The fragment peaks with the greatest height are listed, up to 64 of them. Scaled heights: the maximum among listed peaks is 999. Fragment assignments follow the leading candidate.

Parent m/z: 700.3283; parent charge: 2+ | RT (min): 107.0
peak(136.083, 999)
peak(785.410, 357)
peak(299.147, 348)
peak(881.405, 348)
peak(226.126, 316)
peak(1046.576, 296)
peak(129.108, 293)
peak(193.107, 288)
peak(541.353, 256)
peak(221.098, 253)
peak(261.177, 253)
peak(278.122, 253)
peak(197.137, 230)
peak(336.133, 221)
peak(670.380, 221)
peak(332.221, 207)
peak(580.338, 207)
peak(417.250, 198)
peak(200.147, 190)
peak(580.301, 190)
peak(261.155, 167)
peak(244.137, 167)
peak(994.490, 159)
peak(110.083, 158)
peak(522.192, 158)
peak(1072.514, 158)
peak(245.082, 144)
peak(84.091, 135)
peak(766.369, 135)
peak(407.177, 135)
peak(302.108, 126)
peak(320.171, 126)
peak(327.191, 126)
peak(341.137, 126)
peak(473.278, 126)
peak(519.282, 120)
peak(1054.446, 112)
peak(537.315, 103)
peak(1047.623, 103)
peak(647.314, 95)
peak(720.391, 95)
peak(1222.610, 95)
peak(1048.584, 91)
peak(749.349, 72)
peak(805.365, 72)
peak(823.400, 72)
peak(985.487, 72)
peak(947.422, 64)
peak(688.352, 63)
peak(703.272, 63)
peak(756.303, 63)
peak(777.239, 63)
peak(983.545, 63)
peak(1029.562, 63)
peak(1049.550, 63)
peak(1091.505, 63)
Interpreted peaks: 261.155 -> y2; 417.250 -> y4; 580.301 -> y5; 749.349 -> y7-NH3; 766.369 -> y7; 881.405 -> y8; 994.490 -> y9; 1091.505 -> y10-NH3
Assignment: AGYNLDADYGVNK, 0.90
Modified residues: none; Precursor mass error: +0.3 ppm; Matched intensity: 14%; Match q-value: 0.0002; Stretches of unproven order: A1-N4, A7-D8, G10-V11, N12-K13

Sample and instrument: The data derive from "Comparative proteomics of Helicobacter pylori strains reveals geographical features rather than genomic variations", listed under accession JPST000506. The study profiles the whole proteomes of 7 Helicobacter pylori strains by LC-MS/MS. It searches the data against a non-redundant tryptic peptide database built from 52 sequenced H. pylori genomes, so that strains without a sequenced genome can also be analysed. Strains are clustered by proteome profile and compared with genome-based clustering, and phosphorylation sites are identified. Conditions of this sample: organism: Helicobacter pylori. The protease here was trypsin.